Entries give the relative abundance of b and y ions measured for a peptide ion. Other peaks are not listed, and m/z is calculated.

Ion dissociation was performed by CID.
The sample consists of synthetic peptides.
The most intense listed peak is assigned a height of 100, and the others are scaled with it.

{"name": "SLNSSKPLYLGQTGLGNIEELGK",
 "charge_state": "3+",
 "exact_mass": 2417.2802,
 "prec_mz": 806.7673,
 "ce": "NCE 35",
 "mz": [317.218,402.198,446.261,486.772,489.230,495.766,515.282,552.308,565.806,575.304,580.819,617.325,629.836,644.848,658.346,688.388,695.372,714.888,723.883,780.425,796.420,827.462,859.452,865.957,901.488,922.499,965.536,972.536,987.021,990.525,1009.052,1029.557,1051.542,1052.568,1103.609,1108.084,1109.589,1130.605,1136.595,1160.631,1258.664,1288.690,1315.685,1389.737],
 "height": [7,1,12,3,3,2,2,3,8,17,3,9,3,11,12,9,27,26,15,61,4,4,100,6,8,25,2,20,26,13,4,55,33,19,17,61,27,16,13,9,3,6,4,1],
 "ann": ["y3","b4","y4","y9++","b5","b9++","y10++","b10++","y11++","y5","b11++","b6","y12++","b12++","y13++","y6","b13++","y14++","b14++","b15++","y15++","b8","y8","b17++","y17++","b18++","y18++","y9","b19++","b9","y19++","y10","b20++","y20++","b10","b21++","y21++","y11","b22++","b11","y12","b12","y13","b13"]}

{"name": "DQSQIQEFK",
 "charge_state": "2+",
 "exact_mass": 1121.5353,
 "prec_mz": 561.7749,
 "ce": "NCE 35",
 "mz": [244.093,276.145,294.181,331.125,423.224,440.232,459.183,504.261,551.282,572.267,664.366,700.326,792.425,829.369,879.457,976.437],
 "height": [44,1,19,6,26,4,10,4,37,15,29,11,19,12,100,12],
 "ann": ["b2","y4++","y2","b3","y3","y7++","b4","y8++","y4","b5","y5","b6","y6","b7","y7","b8"]}

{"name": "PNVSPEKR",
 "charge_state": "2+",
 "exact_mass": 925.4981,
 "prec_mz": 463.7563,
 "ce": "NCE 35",
 "mz": [175.119,212.103,265.158,303.214,308.674,311.171,358.208,376.701,398.203,415.230,432.257,495.256,529.309,616.341,624.299,715.410,752.394,829.453],
 "height": [20,74,3,90,7,33,5,2,27,40,21,3,63,100,55,67,13,12],
 "ann": ["y1","b2","y4++","y2","y5++","b3","y6++","b7++","b4","y7++","y3","b5","y4","y5","b6","y6","b7","y7"]}

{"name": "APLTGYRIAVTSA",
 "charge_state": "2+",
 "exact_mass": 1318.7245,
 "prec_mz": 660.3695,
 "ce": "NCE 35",
 "mz": [278.135,282.181,359.216,377.203,383.229,436.753,440.250,440.748,448.240,469.259,472.272,519.783,521.806,561.324,572.330,576.325,603.314,615.846,624.851,717.425,759.415,872.499,880.489,937.510,943.536,1038.558,1042.604,1143.652,1151.642],
 "height": [20,4,6,9,8,6,8,4,6,2,15,4,37,19,62,7,33,29,25,15,21,24,15,36,63,36,100,26,11],
 "ann": ["y3","b3","y7++","y4","b4","b8++","b5","y8++","y5","y9++","b9++","y10++","b10++","y6","b11++","y11++","b6","b12++","y12++","y7","b7","b8","y8","y9","b9","y10","b10","b11","y11"]}

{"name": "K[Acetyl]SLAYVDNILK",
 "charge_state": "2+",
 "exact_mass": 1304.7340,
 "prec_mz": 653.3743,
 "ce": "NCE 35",
 "mz": [258.145,260.197,352.703,371.229,373.281,432.745,442.266,468.263,487.324,523.779,524.805,568.322,580.322,602.351,605.329,701.419,704.398,819.425,864.483,933.468,935.520,1046.552,1048.604,1135.636,1159.636],
 "height": [14,10,2,35,3,3,31,1,13,3,5,4,2,38,17,49,13,9,100,6,63,16,50,11,15],
 "ann": ["b2","y2","b6++","b3","y3","y7++","b4","y8++","y4","b9++","y9++","y10++","b10++","y5","b5","y6","b6","b7","y7","b8","y8","b9","y9","y10","b10"]}

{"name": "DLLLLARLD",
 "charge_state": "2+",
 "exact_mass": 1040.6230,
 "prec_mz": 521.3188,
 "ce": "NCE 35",
 "mz": [229.118,247.129,342.202,350.721,398.258,403.230,407.263,454.800,455.286,463.805,474.267,568.370,587.351,639.408,700.435,795.509,813.519,908.593],
 "height": [22,22,43,2,25,33,18,30,100,9,80,59,94,28,64,64,22,29],
 "ann": ["b2","y2","b3","y6++","b7++","y3","y7++","b8++","b4","y8++","y4","b5","y5","b6","y6","b7","y7","b8"]}

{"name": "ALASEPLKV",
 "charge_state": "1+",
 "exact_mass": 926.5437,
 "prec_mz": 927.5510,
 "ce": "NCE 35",
 "mz": [359.265,456.318,472.240,569.293,585.361,672.393,682.377,743.430,810.472,856.514],
 "height": [3,100,7,5,5,23,17,18,22,2],
 "ann": ["y3","y4","b5","b6","y5","y6","b7","y7","b8","y8"]}

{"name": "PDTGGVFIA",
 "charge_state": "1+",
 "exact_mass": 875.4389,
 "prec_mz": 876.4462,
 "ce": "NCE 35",
 "mz": [314.135,428.178,527.246,664.366,674.314,787.398],
 "height": [3,2,28,4,40,100],
 "ann": ["b3","b5","b6","y7","b7","b8"]}

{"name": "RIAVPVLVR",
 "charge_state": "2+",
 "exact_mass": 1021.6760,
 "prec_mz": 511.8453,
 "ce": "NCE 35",
 "mz": [175.119,269.179,270.192,274.187,318.713,341.230,375.255,387.271,424.789,440.298,486.340,583.393,636.419,682.461,749.503,753.498,848.572,866.582],
 "height": [49,4,2,4,2,6,10,3,2,24,2,37,53,11,76,48,100,78],
 "ann": ["y1","b5++","b2","y2","b6++","b3","b7++","y3","b8++","b4","y4","y5","b6","y6","b7","y7","b8","y8"]}

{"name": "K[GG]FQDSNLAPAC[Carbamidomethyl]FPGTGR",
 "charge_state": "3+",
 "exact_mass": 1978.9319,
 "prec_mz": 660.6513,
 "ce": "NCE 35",
 "mz": [244.135,390.214,397.684,474.233,481.729,487.262,509.751,517.248,518.272,558.278,593.796,630.811,633.299,634.331,673.812,720.331,731.841,747.346,794.361,834.374,865.398,869.404,874.907,947.458,962.451,1018.495,1033.488],
 "height": [1,3,2,12,100,20,29,14,3,3,8,2,4,7,3,1,1,13,9,3,3,2,2,5,59,41,2],
 "ann": ["y5++","b2","y7++","b7++","y9++","y5","b8++","y10++","b3","b9++","b10++","y12++","b4","y6","b11++","b5","y14++","b12++","y7","b6","y8","y16++","b15++","b7","y9","b8","y10"]}

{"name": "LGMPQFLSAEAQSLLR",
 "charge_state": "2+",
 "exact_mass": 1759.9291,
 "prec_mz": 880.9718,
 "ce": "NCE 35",
 "mz": [288.203,487.767,488.319,527.265,616.378,674.333,687.415,730.399,787.417,795.919,816.457,824.430,887.495,945.486,974.527,1074.529,1087.611,1145.566,1234.679,1273.625,1360.657,1362.738,1459.790,1586.825],
 "height": [2,1,11,2,5,9,12,100,18,22,16,2,11,5,44,6,19,2,15,7,1,4,7,2],
 "ann": ["y2","y9++","y4","b5","y5","b6","y6","y13++","b7","y14++","y7","y15++","y8","b9","y9","b10","y10","b11","y11","b12","b13","y12","y13","b15"]}

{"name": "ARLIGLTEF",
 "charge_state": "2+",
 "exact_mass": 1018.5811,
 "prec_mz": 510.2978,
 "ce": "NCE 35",
 "mz": [166.086,228.146,295.129,341.230,363.237,396.177,427.758,454.314,474.779,566.282,624.419,679.366,725.467,792.450,854.509],
 "height": [23,3,10,4,3,55,42,31,2,20,100,7,46,5,94],
 "ann": ["y1","b2","y2","b3","b7++","y3","b8++","b4","y8++","y5","b6","y6","b7","y7","b8"]}

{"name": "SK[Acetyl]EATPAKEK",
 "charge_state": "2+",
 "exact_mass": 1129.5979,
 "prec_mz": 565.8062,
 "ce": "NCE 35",
 "mz": [258.145,276.155,387.187,404.250,428.232,437.237,458.225,475.287,522.290,559.272,572.340,656.325,673.388,727.362,744.425,855.457,873.468,984.500],
 "height": [64,7,43,11,4,5,17,4,15,31,45,2,35,7,56,17,100,19],
 "ann": ["b2","y2","b3","y3","b8++","y8++","b4","y4","y9++","b5","y5","b6","y6","b7","y7","b8","y8","b9"]}

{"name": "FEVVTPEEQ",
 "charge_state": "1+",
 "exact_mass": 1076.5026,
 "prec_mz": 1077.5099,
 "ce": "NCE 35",
 "mz": [502.214,576.303,603.262,702.330,801.399,802.398,931.441],
 "height": [100,5,31,9,5,5,28],
 "ann": ["y4","b5","y5","y6","y7","b7","b8"]}